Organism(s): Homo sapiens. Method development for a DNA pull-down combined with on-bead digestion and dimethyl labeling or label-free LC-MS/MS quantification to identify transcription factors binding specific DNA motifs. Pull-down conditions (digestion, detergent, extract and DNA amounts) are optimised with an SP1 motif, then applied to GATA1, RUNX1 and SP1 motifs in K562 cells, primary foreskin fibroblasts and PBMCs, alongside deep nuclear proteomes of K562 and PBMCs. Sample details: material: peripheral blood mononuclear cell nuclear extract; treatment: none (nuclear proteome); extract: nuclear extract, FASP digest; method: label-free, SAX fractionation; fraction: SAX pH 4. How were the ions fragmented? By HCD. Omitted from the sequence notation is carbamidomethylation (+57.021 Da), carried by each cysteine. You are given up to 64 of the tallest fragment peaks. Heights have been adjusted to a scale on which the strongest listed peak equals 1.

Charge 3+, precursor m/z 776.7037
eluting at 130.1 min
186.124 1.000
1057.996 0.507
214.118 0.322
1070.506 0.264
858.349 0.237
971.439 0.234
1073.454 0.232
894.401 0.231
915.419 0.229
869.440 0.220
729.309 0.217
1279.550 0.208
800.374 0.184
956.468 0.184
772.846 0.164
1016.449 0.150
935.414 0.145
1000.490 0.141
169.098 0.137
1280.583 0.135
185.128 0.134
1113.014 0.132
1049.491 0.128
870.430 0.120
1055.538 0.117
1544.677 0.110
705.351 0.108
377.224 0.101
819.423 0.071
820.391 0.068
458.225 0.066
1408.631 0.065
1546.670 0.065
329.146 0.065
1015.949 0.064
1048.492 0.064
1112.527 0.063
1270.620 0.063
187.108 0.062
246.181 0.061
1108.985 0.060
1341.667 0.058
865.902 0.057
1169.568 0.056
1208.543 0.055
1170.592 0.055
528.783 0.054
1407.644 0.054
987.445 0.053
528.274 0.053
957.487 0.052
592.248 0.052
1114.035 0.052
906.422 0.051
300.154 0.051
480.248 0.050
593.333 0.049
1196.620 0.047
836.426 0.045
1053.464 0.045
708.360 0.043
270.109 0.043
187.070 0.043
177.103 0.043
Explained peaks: 246.181 (y2), 377.224 (y3), 705.351 (y6), 820.391 (y7), 935.414 (y8), 1048.492 (y9), 1208.543 (y10), 1279.550 (y11), 1407.644 (y12), 1544.677 (y13), 772.846 (y13^2), 915.419 (y16^2), 1000.490 (y18^2), 1057.996 (y19^2), 214.118 (b2), 329.146 (b3), 1280.583 (b12), 906.422 (y16-H2O^2), 1049.491 (y19-NH3^2), 186.124 (a2), 185.128 (int. AL)
Possible identities: {"NVDGLTALHQACIDDNVDMVK": "confident, 99%"}
Calculated mass: 2327.0886 Da
Precursor mass error: +0.3 ppm
Bond coverage: 13 of 20
Measured neutral mass: 2327.089 Da